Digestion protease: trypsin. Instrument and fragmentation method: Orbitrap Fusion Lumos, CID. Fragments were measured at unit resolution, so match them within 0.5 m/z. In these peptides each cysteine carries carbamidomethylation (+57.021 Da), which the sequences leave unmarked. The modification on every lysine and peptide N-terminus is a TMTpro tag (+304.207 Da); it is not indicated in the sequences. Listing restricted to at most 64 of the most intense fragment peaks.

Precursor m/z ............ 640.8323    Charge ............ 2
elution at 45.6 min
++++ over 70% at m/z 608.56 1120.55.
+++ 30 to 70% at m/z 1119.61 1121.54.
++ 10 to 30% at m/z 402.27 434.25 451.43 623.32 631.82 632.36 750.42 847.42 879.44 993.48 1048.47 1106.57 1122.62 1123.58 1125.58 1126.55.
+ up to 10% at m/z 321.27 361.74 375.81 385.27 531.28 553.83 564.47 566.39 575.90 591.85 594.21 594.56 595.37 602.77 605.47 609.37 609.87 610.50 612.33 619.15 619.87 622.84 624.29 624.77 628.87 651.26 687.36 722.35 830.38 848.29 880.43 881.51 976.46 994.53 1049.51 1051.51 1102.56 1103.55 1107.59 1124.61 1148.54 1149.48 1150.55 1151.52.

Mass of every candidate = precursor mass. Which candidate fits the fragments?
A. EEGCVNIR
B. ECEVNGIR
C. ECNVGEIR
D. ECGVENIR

ECGVENIR, listed as D.

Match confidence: 0.99
Matched peaks:
| m/z | ion |
|---|---|
| 879.44 | b5 |
| 402.27 | y3 |
| 847.42 | y7 |
| 993.48 | b6 |
| 623.32 | a3 |
| 750.42 | b4 |
| 434.25 | b1 |
| 631.82 | parent-H2O²⁺ |
| 1106.57 | b7 |
| 687.36 | y6 |
| 594.21 | b2 |
| 848.29 | y7 isotope |
| 651.26 | b3 |
| 830.38 | y7-NH3 |
| 385.27 | y3-NH3 |
| 531.28 | y4 |
| 880.43 | b5 isotope |
| 976.46 | b6-NH3 |
| 994.53 | b6 isotope |
| 566.39 | a2 |
| 1107.59 | b7 isotope |
| 612.33 | y5-H2O |
| 722.35 | a4 |